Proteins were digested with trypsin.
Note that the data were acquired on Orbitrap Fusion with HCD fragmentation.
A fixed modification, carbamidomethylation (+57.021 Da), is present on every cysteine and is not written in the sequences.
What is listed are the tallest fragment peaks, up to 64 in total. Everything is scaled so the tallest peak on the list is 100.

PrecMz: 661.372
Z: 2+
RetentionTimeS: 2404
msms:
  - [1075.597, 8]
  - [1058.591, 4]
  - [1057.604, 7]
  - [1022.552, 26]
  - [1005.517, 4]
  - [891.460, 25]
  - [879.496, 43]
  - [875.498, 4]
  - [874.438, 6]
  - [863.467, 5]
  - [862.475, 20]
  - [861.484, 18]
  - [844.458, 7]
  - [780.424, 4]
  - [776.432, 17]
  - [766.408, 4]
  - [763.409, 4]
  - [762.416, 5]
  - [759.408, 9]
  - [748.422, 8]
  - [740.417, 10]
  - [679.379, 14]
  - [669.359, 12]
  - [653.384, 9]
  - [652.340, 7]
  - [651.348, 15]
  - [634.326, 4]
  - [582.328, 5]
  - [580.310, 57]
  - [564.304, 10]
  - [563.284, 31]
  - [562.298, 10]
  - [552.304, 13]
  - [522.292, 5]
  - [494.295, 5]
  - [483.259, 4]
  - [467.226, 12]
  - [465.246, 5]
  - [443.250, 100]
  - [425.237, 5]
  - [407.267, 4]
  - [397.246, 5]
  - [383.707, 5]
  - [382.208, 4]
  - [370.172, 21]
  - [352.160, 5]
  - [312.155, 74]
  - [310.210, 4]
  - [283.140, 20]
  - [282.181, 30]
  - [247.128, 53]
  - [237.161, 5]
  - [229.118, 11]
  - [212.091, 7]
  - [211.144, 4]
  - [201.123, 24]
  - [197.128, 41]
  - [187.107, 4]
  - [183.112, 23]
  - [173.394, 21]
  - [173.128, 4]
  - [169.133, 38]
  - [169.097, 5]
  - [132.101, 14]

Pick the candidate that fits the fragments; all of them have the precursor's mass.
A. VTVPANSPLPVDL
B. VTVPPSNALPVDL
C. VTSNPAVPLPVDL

Choice A (VTVPANSPLPVDL).

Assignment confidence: confident, 99%
Explained peaks: y1 at 132.101, y2 at 247.128, y4 at 443.250, y6 at 653.384, y7 at 740.417, y10 at 1022.552, b2 at 201.123, b4 at 397.246, b6 at 582.328, b7 at 669.359, b8 at 766.408, b9 at 879.496, b11 at 1075.597, y2-H2O at 229.118, y4-H2O at 425.237, y10-NH3 at 1005.517, b2-H2O at 183.112, b3-H2O at 282.181, b6-H2O at 564.304, b7-H2O at 651.348, b7-NH3 at 652.340, b9-H2O at 861.484, b9-NH3 at 862.475, b11-H2O at 1057.604, b11-NH3 at 1058.591, a2 at 173.128, int(PA) at 169.097, int(VP-CO) at 169.133, int(VP) at 197.128, int(PL) at 211.144, int(PAN) at 283.140, int(LPV) at 310.210, int(PVD) at 312.155, int(PANS) at 370.172, int(VPAN) at 382.208, int(PLPV) at 407.267, int(PANSP) at 467.226, int(PLPVD) at 522.292, int(PANSPL) at 580.310